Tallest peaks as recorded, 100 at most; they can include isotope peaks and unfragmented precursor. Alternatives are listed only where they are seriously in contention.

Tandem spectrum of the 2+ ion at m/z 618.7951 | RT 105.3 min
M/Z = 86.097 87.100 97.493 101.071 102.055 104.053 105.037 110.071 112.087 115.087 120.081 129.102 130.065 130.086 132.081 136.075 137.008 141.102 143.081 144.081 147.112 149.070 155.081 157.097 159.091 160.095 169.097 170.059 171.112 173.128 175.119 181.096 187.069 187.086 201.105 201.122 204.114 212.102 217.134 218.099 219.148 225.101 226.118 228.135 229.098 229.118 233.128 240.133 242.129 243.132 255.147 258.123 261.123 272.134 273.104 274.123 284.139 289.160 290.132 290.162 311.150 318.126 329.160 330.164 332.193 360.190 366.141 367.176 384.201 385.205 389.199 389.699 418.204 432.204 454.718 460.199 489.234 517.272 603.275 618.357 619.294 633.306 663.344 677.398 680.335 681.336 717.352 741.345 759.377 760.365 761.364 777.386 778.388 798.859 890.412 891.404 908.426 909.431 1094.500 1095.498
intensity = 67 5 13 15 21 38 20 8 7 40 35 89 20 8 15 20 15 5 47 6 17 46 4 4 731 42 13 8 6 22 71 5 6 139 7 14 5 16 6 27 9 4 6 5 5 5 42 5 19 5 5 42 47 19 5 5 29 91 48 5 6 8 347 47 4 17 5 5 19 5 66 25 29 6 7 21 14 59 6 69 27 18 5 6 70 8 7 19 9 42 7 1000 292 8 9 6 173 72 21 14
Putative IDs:
#1 AAWMPYVENR, confident
Modified residues: none
Molecular formula: C56H81N15O15S
Calculated monoisotopic mass: 1235.5757 Da
Matched intensity: 80%
Peak labels: 102.055 (immonium E), 104.053 (immonium M), 112.087 (immonium R-NH3), 115.087 (a2), 136.075 (immonium Y), 143.081 (b2), 159.091 (immonium W), 160.095 (immonium W M+1), 175.119 (y1), 201.105 (internal-MP-CO), 201.122 (internal-VE-CO), 229.098 (internal-MP), 229.118 (internal-VE), 233.128 (internal-PY-CO), 258.123 (internal-AW), 261.123 (internal-PY), 272.134 (y2-NH3), 289.160 (y2), 290.132 (internal-WM-CO), 290.162 (y2 M+1), 311.150 (b3-H2O), 318.126 (internal-WM), 329.160 (b3), 330.164 (b3 M+1), 360.190 (internal-PYV), 389.199 (y6²⁺), 389.699 (y6²⁺ M+1), 418.204 (y3), 432.204 (a4), 454.718 (y7²⁺), 460.199 (b4), 489.234 (internal-PYVE), 517.272 (y4), 603.275 (internal-PYVEN), 680.335 (y5), 681.336 (y5 M+1), 759.377 (y6-H2O), 760.365 (y6-NH3), 761.364 (y6-NH3 M+1), 777.386 (y6), 778.388 (y6 M+1), 890.412 (y7-H2O), 891.404 (y7-NH3), 908.426 (y7), 909.431 (y7 M+1), 1094.500 (y8), 1095.498 (y8 M+1)

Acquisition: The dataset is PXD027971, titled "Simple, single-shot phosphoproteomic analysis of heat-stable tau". Species in the dataset: Macaca mulatta and Rattus norvegicus. Sample details: material: dorsolateral prefrontal cortex; time: 19.5 years of age; age group: aged, low tau phosphorylation; extract: heat-stable fraction, total lysate (unenriched). Protein digestion was performed with trypsin. Mass spectrometer used: Q Exactive.